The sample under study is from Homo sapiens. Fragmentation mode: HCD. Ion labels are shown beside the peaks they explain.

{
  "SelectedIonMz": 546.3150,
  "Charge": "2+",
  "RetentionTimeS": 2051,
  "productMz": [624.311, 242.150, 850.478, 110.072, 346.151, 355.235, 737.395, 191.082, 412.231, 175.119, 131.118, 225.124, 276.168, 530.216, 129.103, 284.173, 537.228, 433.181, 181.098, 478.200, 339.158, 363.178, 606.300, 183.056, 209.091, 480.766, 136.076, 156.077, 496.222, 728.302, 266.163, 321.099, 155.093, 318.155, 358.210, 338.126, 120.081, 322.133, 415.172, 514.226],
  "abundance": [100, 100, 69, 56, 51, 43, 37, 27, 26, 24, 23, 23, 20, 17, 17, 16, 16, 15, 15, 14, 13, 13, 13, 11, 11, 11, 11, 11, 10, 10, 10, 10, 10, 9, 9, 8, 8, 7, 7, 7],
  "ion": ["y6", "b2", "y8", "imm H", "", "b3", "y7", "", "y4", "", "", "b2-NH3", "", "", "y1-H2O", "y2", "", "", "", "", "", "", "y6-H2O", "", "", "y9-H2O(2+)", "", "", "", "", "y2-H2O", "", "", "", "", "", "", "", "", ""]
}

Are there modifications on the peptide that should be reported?
No.

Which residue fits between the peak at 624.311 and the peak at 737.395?
Peak-to-peak difference 113.084; matches leucine or isoleucine (L/I), residue mass 113.084.

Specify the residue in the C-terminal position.
Lysine, symbol K.

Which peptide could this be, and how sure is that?
IQLLPDGAHK
Est. probability: 99%

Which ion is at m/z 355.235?
It is b3 at m/z 355.235: the first 3 residues (IQL), charge 1+.

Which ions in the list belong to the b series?
b2 and b3.

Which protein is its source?
Carbohydrate sulfotransferase 15 (CHST15, Q7LFX5), residues 9 to 18.

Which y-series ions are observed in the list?
y2, y4, y6, y7 and y8.